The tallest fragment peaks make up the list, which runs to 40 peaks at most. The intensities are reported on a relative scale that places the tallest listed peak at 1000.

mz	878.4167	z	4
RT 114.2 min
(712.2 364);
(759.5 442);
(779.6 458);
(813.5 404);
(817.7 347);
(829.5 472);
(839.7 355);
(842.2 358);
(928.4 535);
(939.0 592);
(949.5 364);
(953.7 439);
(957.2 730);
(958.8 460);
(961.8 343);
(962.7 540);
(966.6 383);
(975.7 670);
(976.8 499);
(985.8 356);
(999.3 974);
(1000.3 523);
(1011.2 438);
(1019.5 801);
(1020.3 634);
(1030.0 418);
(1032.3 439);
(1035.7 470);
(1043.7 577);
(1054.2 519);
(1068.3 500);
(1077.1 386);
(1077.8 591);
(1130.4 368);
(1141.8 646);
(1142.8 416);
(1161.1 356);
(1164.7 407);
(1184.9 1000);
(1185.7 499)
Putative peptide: TPEVTCVVVDVSQ[+0.9840]DDPEVQFTWYINNEQVR [leaning]; or TPEVTCVVVDVSQDDPEVQ[+0.9840]FTWYINNEQVR [doubtful]
Too few site-determining ions to place the modification firmly.
Precursor neutral mass: 3509.638 Da
Peak assignments for the first candidate:
y16^2: 1019.5
y18^2: 1141.8
b10: 1043.7
b8: 829.5
y8: 1035.7
y6: 759.5
y17^2: 1077.1

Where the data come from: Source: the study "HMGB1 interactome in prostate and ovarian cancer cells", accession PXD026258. Species sampled: Homo sapiens. The sample: material: cancer cells. The sample was digested using trypsin. The instrument in this experiment was LTQ Orbitrap Velos; ions were fragmented by CID. Fragments were measured at unit resolution, so match them within 0.5 m/z.